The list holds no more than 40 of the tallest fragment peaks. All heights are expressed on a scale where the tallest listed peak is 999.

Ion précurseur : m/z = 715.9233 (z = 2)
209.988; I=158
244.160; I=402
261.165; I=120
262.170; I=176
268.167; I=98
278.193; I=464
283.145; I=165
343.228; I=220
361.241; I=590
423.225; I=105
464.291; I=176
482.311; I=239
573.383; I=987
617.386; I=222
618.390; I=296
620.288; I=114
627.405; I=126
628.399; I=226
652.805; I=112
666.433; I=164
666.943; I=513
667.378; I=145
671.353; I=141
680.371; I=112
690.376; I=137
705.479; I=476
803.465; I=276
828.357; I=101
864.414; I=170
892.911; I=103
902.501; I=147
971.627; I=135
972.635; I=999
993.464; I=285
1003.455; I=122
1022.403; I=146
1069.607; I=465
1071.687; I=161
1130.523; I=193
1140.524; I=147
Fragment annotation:
803.465 → y6
902.501 → y7
262.170 → b2
361.241 → b3
628.399 → b6
705.479 → y6-98
972.635 → y9-98
1071.687 → y10-98
244.160 → b2-18
343.228 → b3-18
666.943 → precursor-98^2+
268.167 → internal-VPA
Rank 1: K[Label:2H(4)]EVPAVPET[Phospho]LK[Label:2H(4)]K[Label:2H(4)] - 0.80

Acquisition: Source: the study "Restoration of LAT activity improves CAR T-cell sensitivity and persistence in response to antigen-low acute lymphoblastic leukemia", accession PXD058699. Organism(s): Homo sapiens. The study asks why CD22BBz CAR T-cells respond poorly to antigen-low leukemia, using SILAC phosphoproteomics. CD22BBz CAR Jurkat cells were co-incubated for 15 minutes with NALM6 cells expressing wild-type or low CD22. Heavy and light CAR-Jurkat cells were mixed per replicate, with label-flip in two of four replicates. Digestion protease: trypsin. For these measurements the instrument was Q Exactive HF-X. Multiply charged fragments may be listed at their singly charged m/z, since the data were charge-deconvoluted.